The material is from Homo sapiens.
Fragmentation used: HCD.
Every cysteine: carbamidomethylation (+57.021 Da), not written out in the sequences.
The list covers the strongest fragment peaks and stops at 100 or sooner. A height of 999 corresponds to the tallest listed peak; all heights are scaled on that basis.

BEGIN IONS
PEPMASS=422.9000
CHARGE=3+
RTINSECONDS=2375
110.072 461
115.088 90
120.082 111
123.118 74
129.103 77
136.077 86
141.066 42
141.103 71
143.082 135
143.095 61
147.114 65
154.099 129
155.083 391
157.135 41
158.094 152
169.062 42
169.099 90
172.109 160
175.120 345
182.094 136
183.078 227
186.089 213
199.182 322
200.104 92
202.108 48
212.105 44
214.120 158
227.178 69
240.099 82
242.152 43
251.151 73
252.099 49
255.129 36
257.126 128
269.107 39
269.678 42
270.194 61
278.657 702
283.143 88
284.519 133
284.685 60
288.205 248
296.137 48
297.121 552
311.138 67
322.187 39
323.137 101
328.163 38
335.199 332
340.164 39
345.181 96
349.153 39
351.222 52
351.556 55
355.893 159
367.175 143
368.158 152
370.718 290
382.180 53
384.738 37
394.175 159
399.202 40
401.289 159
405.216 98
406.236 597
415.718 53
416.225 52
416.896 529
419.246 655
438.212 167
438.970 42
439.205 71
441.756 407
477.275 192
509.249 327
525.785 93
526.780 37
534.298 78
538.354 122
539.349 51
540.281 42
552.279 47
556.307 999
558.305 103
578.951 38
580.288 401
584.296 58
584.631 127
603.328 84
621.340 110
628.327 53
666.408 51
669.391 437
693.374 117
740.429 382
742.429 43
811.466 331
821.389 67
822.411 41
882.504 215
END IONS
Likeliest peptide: QANAAAALHMLR (confidence 99%)
Formula: C53H91N19O15S | Error: +9.4 ppm | Intensity explained: 70% | Bonds covered: 10 of 11 | Order not shown by the fragments: Q1-A2
Peak assignments: imm H = 110.07, int. AA-CO = 115.09, int. AA = 143.08, y1-NH3 = 158.09, a2 = 172.11, y1 = 175.12, b2-H2O = 182.09, b2-NH3 = 183.08, int. AN = 186.09, b2 = 200.10, int. AAA = 214.12, int. LH = 251.15, int. ANA = 257.13, int. HM = 269.11, y2-H2O = 270.19, y4++ = 278.66, y2 = 288.21, b3-H2O = 296.14, b3-NH3 = 297.12, int. ALH = 322.19, int. ANAA = 328.16, y5++ = 335.20, b4-H2O = 367.18, b4-NH3 = 368.16, y6++ = 370.72, y7++ = 406.24, b9-H2O++ = 415.72, parent-H2O+++ = 416.90, y3 = 419.25, b5-H2O = 438.21, y8++ = 441.76, y9++ = 477.28, b6-H2O = 509.25, y10-NH3++ = 525.79, y10++ = 534.30, y4 = 556.31, b7-H2O = 580.29, y5 = 669.39, b8-H2O = 693.37, y6 = 740.43, y7 = 811.47, y8 = 882.50